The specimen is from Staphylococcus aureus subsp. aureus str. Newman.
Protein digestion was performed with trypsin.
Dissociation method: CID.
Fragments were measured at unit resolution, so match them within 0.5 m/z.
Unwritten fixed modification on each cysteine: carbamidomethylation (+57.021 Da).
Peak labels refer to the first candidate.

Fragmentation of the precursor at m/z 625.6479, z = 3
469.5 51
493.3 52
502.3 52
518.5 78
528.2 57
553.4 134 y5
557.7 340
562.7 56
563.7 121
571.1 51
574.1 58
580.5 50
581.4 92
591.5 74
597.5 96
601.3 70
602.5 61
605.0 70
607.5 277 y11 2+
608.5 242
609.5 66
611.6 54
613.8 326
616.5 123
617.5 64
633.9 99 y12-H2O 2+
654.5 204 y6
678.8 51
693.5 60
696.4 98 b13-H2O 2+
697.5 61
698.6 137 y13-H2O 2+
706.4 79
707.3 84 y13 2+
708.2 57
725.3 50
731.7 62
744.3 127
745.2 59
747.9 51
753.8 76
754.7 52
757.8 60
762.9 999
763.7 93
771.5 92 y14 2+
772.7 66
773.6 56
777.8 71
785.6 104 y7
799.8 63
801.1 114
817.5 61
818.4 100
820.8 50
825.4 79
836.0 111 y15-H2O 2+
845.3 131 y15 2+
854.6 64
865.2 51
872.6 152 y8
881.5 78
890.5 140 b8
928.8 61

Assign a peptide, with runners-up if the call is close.
DAFQEADILSMTSPITK(+8) - 99%

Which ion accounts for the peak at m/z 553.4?
Ion y5 is the peak at m/z 553.4: the last 5 residues (SPITK), charge 1+.

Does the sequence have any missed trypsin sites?
No, none.

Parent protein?
Acetolactate synthase (ilvB, A0A0H3K9N7), residues 141 to 157.